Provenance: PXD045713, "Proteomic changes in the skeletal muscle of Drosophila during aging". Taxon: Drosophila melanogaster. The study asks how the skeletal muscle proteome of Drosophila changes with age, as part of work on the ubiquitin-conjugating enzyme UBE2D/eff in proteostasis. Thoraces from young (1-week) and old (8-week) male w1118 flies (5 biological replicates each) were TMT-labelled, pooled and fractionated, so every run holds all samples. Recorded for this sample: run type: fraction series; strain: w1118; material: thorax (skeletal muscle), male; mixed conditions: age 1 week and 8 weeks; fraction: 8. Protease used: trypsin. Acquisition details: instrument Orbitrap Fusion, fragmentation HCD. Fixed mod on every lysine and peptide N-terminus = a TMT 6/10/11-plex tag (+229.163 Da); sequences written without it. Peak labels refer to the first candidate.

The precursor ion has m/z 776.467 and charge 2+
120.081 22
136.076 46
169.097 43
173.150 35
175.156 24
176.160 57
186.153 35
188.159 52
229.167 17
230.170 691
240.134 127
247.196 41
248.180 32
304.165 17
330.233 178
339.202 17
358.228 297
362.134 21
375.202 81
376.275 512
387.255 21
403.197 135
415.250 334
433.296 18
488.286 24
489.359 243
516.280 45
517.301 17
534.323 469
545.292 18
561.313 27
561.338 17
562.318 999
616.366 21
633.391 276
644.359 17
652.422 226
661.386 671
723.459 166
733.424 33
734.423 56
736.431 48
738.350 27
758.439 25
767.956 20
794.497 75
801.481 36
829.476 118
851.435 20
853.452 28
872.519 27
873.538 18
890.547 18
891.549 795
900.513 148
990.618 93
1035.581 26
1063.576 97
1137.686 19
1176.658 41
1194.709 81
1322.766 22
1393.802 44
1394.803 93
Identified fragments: y1 = 376.275, y2 = 489.359, y3 = 652.422, y4 = 723.459, y5 = 794.497, y6 = 891.549, y7 = 990.618, y8 = 1137.686, y9 = 1194.709, b1 = 358.228, b2 = 415.250, b3 = 562.318, b4 = 661.386, b5 = 758.439, b6 = 829.476, b7 = 900.513, b8 = 1063.576, b9 = 1176.658, b3-NH3 = 545.292, b4-NH3 = 644.359, a1 = 330.233, a2 = 387.255, a3 = 534.323, a4 = 633.391, a6 = 801.481, a7 = 872.519, a8 = 1035.581, precursor-NH3 2+ = 767.956, internal PA = 169.097, internal PAA = 240.134, internal GFV = 304.165, internal VPAA = 339.202, internal PAAY = 403.197, internal PAAYI = 516.280, immonium F = 120.081, immonium Y = 136.076, whole tag = 230.170
Candidates:
- QGFVPAAYIK 0.99
Chemical formula: C69[13C]8H120N14[15N]2O17; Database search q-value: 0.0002; Source protein: Spectrin alpha chain (alpha-Spec, P13395); Species: Drosophila melanogaster; Neutral mass: 1550.919 Da